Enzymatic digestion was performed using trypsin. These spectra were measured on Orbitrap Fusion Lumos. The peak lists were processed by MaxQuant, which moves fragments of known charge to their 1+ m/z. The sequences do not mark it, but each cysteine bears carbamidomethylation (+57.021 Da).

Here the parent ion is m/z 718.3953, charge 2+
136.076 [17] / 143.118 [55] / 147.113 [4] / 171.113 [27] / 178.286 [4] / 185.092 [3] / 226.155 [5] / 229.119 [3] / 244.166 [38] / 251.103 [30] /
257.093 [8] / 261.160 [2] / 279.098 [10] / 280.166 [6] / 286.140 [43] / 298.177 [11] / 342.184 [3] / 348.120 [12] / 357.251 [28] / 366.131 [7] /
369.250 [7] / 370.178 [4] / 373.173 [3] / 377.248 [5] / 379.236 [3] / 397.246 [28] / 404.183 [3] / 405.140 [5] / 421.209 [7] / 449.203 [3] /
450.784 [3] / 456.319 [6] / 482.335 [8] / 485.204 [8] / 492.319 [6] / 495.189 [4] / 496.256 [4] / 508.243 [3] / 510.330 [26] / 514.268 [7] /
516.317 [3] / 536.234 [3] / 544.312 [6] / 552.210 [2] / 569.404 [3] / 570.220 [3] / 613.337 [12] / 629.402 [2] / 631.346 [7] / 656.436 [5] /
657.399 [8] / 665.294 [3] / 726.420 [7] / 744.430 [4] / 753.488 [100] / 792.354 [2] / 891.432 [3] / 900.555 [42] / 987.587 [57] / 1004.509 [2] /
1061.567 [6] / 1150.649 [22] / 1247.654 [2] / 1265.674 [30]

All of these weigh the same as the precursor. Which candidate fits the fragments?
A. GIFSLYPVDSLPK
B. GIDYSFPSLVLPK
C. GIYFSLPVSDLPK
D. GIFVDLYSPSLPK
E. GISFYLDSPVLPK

Final answer: B, GIDYSFPSLVLPK.

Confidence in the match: 99%
Fragment ions: 136.076 [immonium Y], 143.118 [a2], 147.113 [y1], 171.113 [b2], 185.092 [int. PS], 226.155 [y2-H2O], 229.119 [int. ID], 244.166 [y2], 251.103 [int. YS], 279.098 [int. DY], 280.166 [int. PSL-H2O], 286.140 [b3], 298.177 [int. PSL], 348.120 [int. DYS-H2O], 357.251 [y3], 366.131 [int. DYS], 377.248 [y7++], 397.246 [int. PSLV], 421.209 [a4], 449.203 [b4], 450.784 [y8++], 456.319 [y4], 508.243 [a5], 510.330 [int. PSLVL], 536.234 [b5], 569.404 [y5], 656.436 [y6], 665.294 [b6-H2O], 753.488 [y7], 900.555 [y8], 987.587 [y9], 1150.649 [y10], 1265.674 [y11]